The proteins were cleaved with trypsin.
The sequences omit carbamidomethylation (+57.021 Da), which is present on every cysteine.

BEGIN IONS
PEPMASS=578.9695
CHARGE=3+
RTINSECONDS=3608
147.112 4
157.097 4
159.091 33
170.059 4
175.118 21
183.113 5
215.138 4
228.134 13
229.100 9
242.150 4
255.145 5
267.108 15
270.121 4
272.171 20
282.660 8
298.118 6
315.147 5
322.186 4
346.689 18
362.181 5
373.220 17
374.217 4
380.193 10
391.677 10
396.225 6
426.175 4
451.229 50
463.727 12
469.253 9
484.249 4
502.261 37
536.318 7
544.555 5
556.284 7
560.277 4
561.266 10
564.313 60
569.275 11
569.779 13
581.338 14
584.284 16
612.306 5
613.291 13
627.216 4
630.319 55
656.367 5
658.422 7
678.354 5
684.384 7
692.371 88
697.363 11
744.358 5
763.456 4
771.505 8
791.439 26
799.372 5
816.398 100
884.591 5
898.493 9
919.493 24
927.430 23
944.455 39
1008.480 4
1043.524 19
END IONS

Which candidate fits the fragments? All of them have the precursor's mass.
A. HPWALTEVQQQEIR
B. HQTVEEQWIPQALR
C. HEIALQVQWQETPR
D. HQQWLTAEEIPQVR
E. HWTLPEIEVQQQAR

Candidate C. The number of matched b and y ions is 1 for A, 1 for B, 19 for C, 1 for D and 2 for E.

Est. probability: 99%
Interpreted peaks: 159.091 is W immonium, 175.118 is y1, 228.134 is int. QV, 242.150 is int. LQ, 255.145 is y2-NH3, 267.108 is b2, 272.171 is y2, 282.660 is b5++, 315.147 is int. QW, 346.689 is b6++, 362.181 is b3-H2O, 373.220 is y3, 380.193 is b3, 396.225 is b7++, 451.229 is b4, 463.727 is y7-H2O++, 484.249 is y4-H2O, 502.261 is y4, 536.318 is a5, 564.313 is b5, 612.306 is y5-H2O, 613.291 is y5-NH3, 630.319 is y5, 678.354 is y11++, 692.371 is b6, 791.439 is b7, 799.372 is y6-NH3, 816.398 is y6, 919.493 is b8, 927.430 is y7-NH3, 944.455 is y7, 1043.524 is y8